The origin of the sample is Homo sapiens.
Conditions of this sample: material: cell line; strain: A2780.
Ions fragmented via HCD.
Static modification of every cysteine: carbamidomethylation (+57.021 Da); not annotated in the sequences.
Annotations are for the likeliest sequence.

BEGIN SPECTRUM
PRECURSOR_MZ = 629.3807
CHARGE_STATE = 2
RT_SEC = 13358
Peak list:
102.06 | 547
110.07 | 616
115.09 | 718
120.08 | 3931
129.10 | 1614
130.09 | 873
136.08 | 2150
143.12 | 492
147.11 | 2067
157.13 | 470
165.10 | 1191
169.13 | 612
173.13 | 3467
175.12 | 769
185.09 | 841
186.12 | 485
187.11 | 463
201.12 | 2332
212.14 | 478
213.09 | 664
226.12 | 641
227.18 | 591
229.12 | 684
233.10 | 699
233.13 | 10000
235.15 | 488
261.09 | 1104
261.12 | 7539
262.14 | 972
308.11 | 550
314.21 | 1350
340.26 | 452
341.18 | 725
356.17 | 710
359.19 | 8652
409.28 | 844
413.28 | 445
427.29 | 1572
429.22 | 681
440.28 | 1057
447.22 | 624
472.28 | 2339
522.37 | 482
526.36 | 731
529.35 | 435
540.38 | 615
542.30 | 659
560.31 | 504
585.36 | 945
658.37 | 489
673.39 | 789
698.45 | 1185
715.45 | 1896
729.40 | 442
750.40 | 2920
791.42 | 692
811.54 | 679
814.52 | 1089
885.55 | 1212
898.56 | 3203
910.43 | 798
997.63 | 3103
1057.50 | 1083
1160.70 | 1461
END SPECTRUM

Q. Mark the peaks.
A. y1 +K 147.11 | y3 +PD 359.19 | y4 +L 472.28 | y5 +L 585.36 | y6 +L 698.45 | y7 +L 811.54 | y8 +S 898.56 | y9 +V 997.63 | y10 +Y 1160.70 | b2 +PY 261.12 | b4 +VS 447.22 | b5 +L 560.31 | b6 +L 673.39 | y1-H2O 129.10 | y1-NH3 130.09 | y3-H2O 341.18 | b4-H2O 429.22 | b5-H2O 542.30 | a2 233.13 | SL-CO internal 173.13 | PD-CO internal 185.09 | VS internal 187.11 | SL internal 201.12 | PD internal 213.09 | LL internal 227.18 | SLL internal 314.21 | LLL internal 340.26 | VSLL internal 413.28 | SLLL internal 427.29 | imm. Y 136.08

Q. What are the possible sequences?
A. PYVSLLLLPDK
Estimated confidence: very high, 99%
Lower-ranked matches: -

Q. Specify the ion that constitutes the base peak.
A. The signal at m/z 233.13 is annotated a2: the first 2 residues (PY), charge 1+, minus CO.